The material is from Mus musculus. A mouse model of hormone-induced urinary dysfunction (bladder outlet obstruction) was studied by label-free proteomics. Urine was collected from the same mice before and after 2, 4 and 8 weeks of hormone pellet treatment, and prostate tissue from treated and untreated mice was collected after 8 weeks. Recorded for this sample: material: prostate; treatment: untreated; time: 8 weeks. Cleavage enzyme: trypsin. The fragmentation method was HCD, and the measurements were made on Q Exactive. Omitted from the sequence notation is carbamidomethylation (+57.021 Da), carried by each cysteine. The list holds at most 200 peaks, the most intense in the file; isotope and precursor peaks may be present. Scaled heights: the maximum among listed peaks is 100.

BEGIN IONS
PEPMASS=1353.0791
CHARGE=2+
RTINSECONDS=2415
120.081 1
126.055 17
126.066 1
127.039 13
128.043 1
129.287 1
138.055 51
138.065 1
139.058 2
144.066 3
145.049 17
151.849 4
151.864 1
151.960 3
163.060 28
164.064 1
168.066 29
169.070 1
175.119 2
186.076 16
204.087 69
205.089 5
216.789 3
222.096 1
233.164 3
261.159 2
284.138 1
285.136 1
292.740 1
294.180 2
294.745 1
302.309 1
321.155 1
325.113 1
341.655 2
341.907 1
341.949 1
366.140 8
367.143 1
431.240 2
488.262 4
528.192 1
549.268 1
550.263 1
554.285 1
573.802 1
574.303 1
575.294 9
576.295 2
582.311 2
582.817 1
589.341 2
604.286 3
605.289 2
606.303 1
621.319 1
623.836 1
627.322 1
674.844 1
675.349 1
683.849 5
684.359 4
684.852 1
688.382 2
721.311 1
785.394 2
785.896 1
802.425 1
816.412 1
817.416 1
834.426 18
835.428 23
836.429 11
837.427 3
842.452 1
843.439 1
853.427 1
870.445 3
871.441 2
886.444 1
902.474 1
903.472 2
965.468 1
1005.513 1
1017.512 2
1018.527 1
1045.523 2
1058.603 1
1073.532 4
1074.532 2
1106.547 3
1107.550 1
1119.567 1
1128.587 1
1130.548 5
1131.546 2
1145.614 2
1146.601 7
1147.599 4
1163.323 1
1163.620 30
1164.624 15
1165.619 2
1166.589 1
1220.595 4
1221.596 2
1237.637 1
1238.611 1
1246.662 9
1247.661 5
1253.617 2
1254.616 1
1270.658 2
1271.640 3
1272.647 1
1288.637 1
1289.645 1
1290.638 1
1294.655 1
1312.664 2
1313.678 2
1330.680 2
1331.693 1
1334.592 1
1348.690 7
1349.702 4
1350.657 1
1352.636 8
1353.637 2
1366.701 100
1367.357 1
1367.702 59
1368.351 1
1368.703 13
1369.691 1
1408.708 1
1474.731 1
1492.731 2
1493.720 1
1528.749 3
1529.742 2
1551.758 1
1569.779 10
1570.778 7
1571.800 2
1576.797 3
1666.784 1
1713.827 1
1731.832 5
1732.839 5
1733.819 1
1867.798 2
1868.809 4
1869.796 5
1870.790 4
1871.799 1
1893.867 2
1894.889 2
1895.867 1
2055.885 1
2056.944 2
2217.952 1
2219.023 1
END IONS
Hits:
1) IFTN[Glycan:HexNAc2Hex7]ISGHFK at M+1 - 0.90
Elemental formula: C113H178N16O59; Theoretical neutral mass: 2703.1420 Da; Intensity explained: 60%; Source protein: Mucin-2 (Fcgbpl1, E9PVG8); Taxon: Mus musculus; Observed mass: 2704.144 Da (M+1 peak)
Interpreted peaks: 294.180 y2 +FK; 431.240 y3 +H; 488.262 y4 +G; 575.294 y5 +S; 688.382 y6 +I; 903.472 y8 +TN; 261.159 b2 +IF; 589.341 b5 +TNI; 870.445 b8 +SGH; 1017.512 b9 +F; 785.394 y7-NH3; 233.164 a2; 842.452 a8; 138.055 oxonium HexNAc fragment; 144.066 oxonium HexNAc fragment; 168.066 oxonium HexNAc-2H2O; 186.076 oxonium HexNAc-H2O; 204.087 oxonium HexNAc; 366.140 oxonium HexHexNAc; 582.311 Y0++; 683.849 Y1++; 1163.620 Y0; 1366.701 Y1; 1569.779 Y2; 1731.832 Y3; 1893.867 Y4; 285.136 internal-HF; 139.058 oxonium HexNAc fragment isotope; 169.070 oxonium HexNAc-2H2O isotope; 205.089 oxonium HexNAc isotope; 367.143 oxonium HexHexNAc isotope; 576.295 y5 isotope; 582.817 Y0++ isotope; 871.441 b8 isotope; 1164.624 Y0 isotope; 1165.619 Y0 2nd isotope; 1367.702 Y1 isotope; 1368.703 Y1 2nd isotope; 1570.778 Y2 isotope; 1732.839 Y3 isotope